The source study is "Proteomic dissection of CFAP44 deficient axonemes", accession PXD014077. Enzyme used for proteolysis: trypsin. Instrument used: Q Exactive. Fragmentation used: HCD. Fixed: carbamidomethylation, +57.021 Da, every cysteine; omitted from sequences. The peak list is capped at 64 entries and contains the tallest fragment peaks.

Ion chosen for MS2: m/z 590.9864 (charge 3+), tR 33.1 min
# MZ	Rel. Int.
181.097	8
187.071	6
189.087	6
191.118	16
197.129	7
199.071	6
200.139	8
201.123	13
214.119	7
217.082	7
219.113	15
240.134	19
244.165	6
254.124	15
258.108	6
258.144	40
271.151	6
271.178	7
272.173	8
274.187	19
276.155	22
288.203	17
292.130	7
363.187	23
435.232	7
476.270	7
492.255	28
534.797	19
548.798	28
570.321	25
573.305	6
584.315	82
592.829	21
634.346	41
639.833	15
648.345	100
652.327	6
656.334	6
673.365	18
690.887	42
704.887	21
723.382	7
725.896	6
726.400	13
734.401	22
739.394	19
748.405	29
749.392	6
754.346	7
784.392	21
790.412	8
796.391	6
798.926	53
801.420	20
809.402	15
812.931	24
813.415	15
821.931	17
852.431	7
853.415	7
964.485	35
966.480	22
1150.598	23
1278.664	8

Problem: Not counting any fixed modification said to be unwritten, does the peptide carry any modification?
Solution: No, none to report.

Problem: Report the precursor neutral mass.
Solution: Computed: 1769.937 Da. Method: (m/z − 1.00728) × 3.

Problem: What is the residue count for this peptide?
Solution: 15 amino acid residues.

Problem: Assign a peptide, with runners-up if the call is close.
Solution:
1. NREALRENLAQLSEK (99%)

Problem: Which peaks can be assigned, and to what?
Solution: 189.087 = int(SE-CO), 199.071 = int(SE-H2O), 201.123 = int(LS), 217.082 = int(SE), 254.124 = b2-NH3+, 258.144 = y2-H2O+, 271.151 = b2+, 276.155 = y2+, 363.187 = y3+, 435.232 = b7++, 476.270 = y4+, 492.255 = b8++, 548.798 = b9++, 584.315 = b5+, 639.833 = b11-NH3++, 648.345 = b11++, 704.887 = b12++, 739.394 = b13-H2O++, 748.405 = b13++, 812.931 = b14++, 852.431 = b7-NH3+, 966.480 = b8-NH3+, 1150.598 = b10-NH3+, 1278.664 = b11-NH3+

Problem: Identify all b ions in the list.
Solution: b2, b5, b7, b8, b9, b11, b12, b13 and b14.